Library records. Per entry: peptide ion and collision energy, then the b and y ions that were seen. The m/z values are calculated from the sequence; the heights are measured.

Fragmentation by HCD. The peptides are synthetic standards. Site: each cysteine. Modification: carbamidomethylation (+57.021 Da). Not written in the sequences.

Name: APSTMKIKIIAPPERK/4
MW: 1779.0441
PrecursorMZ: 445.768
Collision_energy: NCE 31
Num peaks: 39
147.113 39 y1
152.111 4 y2(2+)
169.097 15 b2
256.129 2 b3
265.158 4 y4(2+)
303.214 4 y2
313.685 78 y5(2+)
324.197 2 b9(3+)
349.203 10 y6(2+)
357.177 1 b4
361.891 3 b10(3+)
405.745 4 y7(2+)
429.249 4 b8(2+)
432.257 12 y3
450.272 9 b13(3+)
462.287 3 y8(2+)
475.299 3 y12(3+)
485.791 9 b9(2+)
508.981 4 y13(3+)
526.335 4 y9(2+)
529.309 100 y4
537.992 20 y14(3+)
542.333 32 b10(2+)
570.343 14 y15(3+)
577.852 6 b11(2+)
582.877 3 y10(2+)
626.362 64 y5
646.924 2 y11(2+)
697.399 24 y6
712.445 4 y12(2+)
729.396 2 b7
762.968 2 y13(2+)
806.484 2 y14(2+)
810.483 8 y7
857.491 2 b8
923.567 3 y8
970.575 1 b9
1051.662 1 y9
1083.659 1 b10

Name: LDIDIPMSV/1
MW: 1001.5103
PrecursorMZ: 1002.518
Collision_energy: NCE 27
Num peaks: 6
342.202 7 b3
433.212 100 y4
457.229 44 b4
546.296 5 y5
570.313 13 b5
885.439 7 b8

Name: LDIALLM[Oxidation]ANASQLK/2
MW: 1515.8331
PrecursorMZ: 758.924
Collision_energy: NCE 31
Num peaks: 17
147.113 36 y1
229.118 40 b2
260.197 17 y2
342.202 74 b3
413.239 100 b4
475.287 27 y4
496.266 19 y9(2+)
526.324 47 b5
546.325 10 y5
639.408 10 b6
660.367 27 y6
731.405 56 y7
878.440 76 y8
991.524 93 y9
1042.560 12 b10
1104.608 42 y10
1175.645 24 y11